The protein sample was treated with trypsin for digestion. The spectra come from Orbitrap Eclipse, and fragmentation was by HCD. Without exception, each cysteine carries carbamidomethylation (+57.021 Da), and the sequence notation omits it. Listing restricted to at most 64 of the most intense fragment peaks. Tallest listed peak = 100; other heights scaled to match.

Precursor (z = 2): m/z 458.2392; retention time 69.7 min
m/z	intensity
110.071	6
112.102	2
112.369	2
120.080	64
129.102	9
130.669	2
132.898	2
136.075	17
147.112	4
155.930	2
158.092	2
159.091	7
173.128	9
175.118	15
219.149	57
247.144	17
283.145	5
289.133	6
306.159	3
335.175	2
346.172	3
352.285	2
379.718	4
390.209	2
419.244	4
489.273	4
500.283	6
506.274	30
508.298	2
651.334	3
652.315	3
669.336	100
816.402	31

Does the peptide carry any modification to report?
No.

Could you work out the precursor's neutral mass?
914.464 Da = 2 × (m/z − 1.00728).

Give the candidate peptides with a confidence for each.
VFYSIMR
ID confidence: 0.99
Alternatives: none found

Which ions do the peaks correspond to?
175.118 y1 | 306.159 y2 | 419.244 y3 | 506.274 y4 | 669.336 y5 | 335.175 y5^2 | 816.402 y6 | 247.144 b2 | 158.092 y1-NH3 | 289.133 y2-NH3 | 651.334 y5-H2O | 652.315 y5-NH3 | 219.149 a2 | 120.080 immonium F | 136.075 immonium Y

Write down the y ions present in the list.
y1, y2, y3, y4, y5 and y6.